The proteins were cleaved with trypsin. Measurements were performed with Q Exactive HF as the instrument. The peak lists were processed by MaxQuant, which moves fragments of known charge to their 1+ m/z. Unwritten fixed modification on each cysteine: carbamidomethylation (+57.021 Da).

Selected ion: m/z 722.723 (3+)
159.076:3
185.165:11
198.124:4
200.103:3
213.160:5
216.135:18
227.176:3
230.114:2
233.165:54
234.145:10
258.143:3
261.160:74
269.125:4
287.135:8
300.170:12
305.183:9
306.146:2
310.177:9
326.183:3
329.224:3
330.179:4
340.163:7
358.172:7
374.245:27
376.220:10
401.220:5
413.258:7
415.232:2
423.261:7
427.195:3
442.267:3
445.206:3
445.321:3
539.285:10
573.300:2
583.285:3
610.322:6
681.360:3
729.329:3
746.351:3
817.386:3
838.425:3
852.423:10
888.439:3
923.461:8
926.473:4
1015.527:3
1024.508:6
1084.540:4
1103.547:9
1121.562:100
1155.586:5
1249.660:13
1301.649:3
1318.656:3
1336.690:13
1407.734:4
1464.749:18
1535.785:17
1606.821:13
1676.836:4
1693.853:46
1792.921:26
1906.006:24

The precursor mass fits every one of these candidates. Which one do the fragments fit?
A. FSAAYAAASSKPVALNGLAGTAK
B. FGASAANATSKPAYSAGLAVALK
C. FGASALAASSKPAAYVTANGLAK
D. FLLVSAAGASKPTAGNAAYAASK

D fits best.

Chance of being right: 99%
Assigned peaks: 234.145 = y2, 305.183 = y3, 376.220 = y4, 539.285 = y5, 610.322 = y6, 681.360 = y7, 852.423 = y9, 923.461 = y10, 1024.508 = y11, 1121.562 = y12, 1249.660 = y13, 1336.690 = y14, 1407.734 = y15, 1464.749 = y16, 1535.785 = y17, 1606.821 = y18, 1693.853 = y19, 1792.921 = y20, 1906.006 = y21, 261.160 = b2, 374.245 = b3, 216.135 = y2-H2O, 1103.547 = y12-H2O, 1676.836 = y19-NH3, 838.425 = y19-H2O++, 233.165 = a2, 159.076 = internal SA, 185.165 = internal LV-CO, 200.103 = internal AAG, 213.160 = internal LV, 227.176 = internal LL, 230.114 = internal SAA, 287.135 = internal SAAG, 306.146 = internal AAY